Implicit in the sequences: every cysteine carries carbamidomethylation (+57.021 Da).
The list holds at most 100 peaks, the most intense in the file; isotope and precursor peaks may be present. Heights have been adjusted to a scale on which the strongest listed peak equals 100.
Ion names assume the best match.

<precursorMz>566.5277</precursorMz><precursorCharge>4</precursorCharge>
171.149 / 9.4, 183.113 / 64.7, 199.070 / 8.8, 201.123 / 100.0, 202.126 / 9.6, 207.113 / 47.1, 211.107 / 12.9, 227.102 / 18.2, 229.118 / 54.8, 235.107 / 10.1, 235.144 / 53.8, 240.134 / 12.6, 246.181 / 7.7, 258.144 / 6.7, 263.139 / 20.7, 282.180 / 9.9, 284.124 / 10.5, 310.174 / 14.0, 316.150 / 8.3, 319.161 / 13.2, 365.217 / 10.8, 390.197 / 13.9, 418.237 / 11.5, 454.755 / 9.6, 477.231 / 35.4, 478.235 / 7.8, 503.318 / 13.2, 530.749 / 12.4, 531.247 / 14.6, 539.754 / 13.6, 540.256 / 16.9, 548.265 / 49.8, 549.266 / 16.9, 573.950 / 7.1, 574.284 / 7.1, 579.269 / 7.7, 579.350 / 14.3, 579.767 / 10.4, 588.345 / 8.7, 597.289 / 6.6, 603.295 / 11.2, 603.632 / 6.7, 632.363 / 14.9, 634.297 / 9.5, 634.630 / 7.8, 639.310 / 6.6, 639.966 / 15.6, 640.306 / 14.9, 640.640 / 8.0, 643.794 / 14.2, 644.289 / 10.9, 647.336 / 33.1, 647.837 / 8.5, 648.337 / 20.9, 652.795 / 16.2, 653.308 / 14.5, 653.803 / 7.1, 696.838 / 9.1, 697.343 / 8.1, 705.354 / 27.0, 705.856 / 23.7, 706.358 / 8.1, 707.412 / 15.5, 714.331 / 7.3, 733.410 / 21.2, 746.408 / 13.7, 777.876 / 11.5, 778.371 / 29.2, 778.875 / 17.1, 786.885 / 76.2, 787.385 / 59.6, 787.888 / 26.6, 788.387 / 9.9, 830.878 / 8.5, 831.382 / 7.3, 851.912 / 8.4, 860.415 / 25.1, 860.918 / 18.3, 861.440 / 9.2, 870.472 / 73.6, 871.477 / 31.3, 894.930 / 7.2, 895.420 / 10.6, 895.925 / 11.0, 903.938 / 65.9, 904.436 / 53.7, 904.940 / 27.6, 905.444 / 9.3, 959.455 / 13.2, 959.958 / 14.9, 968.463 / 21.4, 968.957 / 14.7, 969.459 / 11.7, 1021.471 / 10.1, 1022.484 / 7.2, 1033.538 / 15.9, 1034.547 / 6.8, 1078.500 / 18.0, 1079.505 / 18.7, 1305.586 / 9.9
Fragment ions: 201.12 -> a2; 786.89 -> y12++; 903.94 -> y14++; 787.39 -> y12++ isotope; 229.12 -> b2; 904.44 -> y14++ isotope; 778.37 -> y12-NH3++; 904.94 -> y14++ 2nd isotope; 705.35 -> y11++; 787.89 -> y12++ 2nd isotope; 860.42 -> y13++; 705.86 -> y11++ isotope; 968.46 -> y15++; 733.41 -> y6; 860.92 -> y13++ isotope; 778.88 -> y12-NH3++ isotope; 959.96 -> y15-H2O++ isotope; 632.36 -> y5; 968.96 -> y15++ isotope; 310.17 -> b3-H2O; 959.46 -> y15-H2O++; 503.32 -> y4; 211.11 -> b2-H2O; 969.46 -> y15++ 2nd isotope; 777.88 -> y12-H2O++; 895.93 -> y14-NH3++ isotope; 895.42 -> y14-NH3++; 788.39 -> y12++ 3rd isotope; 202.13 -> a2 isotope; 905.44 -> y14++ 3rd isotope; 696.84 -> y11-NH3++; 851.91 -> y13-NH3++; 316.15 -> internal VES; 697.34 -> y11-NH3++ isotope; 706.36 -> y11++ 2nd isotope; 246.18 -> y2; 894.93 -> y14-H2O++; 573.95 -> y13+++; 574.28 -> y13+++ isotope
Peptide: EVVESFYDRYNQTEEKVK (very strong)
Formula: C100H151N25O35 | Calculated mass: 2262.0804 Da | Precursor error: +0.6 ppm | Bonds covered: 10 of 17 | Protein: Glutamyl-tRNA(Gln) amidotransferase subunit A (gatA, O66610) | Position in protein: 23-40 | Species: Aquifex aeolicus | Measured neutral mass: 2262.082 Da

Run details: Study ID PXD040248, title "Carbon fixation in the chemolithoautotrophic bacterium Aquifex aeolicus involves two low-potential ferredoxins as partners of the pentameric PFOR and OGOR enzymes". Biological source: Aquifex aeolicus. The sample: strain: VF5; material: cells; medium: SME mineral medium with H2/CO2 and thiosulfate; time: late exponential phase; extract: soluble fraction. The proteins had been digested by trypsin. Tandem mass spectra were obtained on Q Exactive by means of HCD fragmentation.